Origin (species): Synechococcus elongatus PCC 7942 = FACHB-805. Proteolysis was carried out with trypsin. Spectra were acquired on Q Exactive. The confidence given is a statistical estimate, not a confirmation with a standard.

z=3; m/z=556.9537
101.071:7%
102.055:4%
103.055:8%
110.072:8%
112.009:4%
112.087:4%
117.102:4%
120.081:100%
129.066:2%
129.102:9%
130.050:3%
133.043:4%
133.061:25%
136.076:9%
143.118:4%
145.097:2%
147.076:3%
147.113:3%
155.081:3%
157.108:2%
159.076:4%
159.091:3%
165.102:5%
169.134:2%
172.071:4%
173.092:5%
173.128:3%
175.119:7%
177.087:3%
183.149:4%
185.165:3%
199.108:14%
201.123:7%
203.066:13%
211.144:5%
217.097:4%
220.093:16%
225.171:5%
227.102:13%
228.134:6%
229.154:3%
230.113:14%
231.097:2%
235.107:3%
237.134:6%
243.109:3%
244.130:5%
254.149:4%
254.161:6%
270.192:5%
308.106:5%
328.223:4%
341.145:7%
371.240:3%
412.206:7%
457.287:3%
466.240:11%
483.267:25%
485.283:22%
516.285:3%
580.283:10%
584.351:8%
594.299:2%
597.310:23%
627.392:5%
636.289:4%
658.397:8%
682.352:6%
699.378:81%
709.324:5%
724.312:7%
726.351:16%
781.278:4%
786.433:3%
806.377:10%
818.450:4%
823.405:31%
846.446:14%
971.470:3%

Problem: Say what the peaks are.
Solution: 133.06 [y1 +N]; 230.11 [y2 +P]; 483.27 [y4 +PR]; 597.31 [y5 +N]; 726.35 [y6 +E]; 823.41 [y7 +P]; 412.21 [y7 2+]; 270.19 [b2 +RI]; 371.24 [b3 +T]; 485.28 [b4 +N]; 584.35 [b5 +V]; 699.38 [b6 +D]; 846.45 [b7 +F]; 466.24 [y4-NH3]; 580.28 [y5-NH3]; 709.32 [y6-NH3]; 806.38 [y7-NH3]; 682.35 [b6-NH3]; 457.29 [a4]; 818.45 [a7]; 199.11 [PE-CO internal]; 227.10 [PE internal]; 254.16 [PR internal]; 341.15 [PEN internal]; 594.30 [PENPR internal]; 102.06 [immonium E]; 112.09 [immonium R-NH3]; 120.08 [immonium F]

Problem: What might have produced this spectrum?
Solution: RITNVDFPENPRPN [0.99]

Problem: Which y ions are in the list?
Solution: y1, y2, y4, y5, y6 and y7.

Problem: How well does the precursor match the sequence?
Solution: Against the calculated m/z of 556.9533, the error is +0.8 ppm.